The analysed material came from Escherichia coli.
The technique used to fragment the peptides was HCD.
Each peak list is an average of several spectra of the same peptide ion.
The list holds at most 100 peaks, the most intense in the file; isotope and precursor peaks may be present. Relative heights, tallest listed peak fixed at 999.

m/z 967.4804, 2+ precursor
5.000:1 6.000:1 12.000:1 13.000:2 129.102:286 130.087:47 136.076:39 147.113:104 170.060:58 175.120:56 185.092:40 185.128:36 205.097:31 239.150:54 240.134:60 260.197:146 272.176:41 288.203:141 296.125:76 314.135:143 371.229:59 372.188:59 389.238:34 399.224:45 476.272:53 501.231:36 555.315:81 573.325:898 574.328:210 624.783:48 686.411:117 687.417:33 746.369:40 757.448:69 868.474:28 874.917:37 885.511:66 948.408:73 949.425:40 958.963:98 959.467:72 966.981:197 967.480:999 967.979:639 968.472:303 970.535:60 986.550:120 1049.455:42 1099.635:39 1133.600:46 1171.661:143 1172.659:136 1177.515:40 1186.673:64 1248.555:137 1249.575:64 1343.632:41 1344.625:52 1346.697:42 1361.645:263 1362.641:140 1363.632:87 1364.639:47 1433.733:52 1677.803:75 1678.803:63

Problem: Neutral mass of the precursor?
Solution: 1932.946 Da, calculated as (m/z − 1.00728) × 2.

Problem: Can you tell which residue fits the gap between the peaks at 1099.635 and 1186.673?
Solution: Gap: 87.038 | Match: serine (S) | Residue mass: 87.032

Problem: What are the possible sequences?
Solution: KQDESC[Carbamidomethyl]SLTQALPSELK
Estimated probability: 0.99
Close rivals: none found

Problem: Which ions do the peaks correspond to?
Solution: 967.48 is p^2+, 573.33 is y5, 967.98 is p^2+ 13C, 968.47 is p^2+ 13C2, 129.10 is y1-H2O, 1361.65 is b12, 574.33 is y5 13C, 260.20 is y2, 314.14 is internal PSE, 1362.64 is b12 13C, 1248.56 is b11, 986.55 is y9, 686.41 is y6, 147.11 is y1, 958.96 is p-NH3^2+, 1363.63 is b12 13C2, 555.32 is y5-H2O, 296.13 is internal PSE-H2O, 1677.80 is y15, 948.41 is b8, 959.47 is p-NH3^2+ 13C, 757.45 is y7, 885.51 is y8, 1249.58 is b11 13C, 1186.67 is y11, 1678.80 is y15 13C, 240.13 is b2-NH3, 372.19 is b3, 371.23 is y3-H2O, 239.15 is b2-H2O, 476.27 is y4, 1433.73 is y13, 1344.63 is b12-H2O 13C, 624.78 is b11^2+, 130.09 is y1-NH3, 1364.64 is b12 13C3, 1346.70 is y12, 1049.46 is b9, 1343.63 is b12-H2O, 949.43 is b8 13C, 1177.52 is b10, 185.09 is internal PS, 1099.64 is y10, 185.13 is internal AL, 501.23 is b4, 389.24 is y3, 687.42 is y6 13C, 868.47 is y8-NH3

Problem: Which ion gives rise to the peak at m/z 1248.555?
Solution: Ion b11 is the peak at m/z 1248.555: the first 11 residues (KQDESCSLTQA), charge 1+.

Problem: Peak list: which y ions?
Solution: y1, y2, y3, y4, y5, y6, y7, y8, y9, y10, y11, y12, y13 and y15.

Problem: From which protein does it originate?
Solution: Phytase AppA (appA, P07102), residues 205 to 221.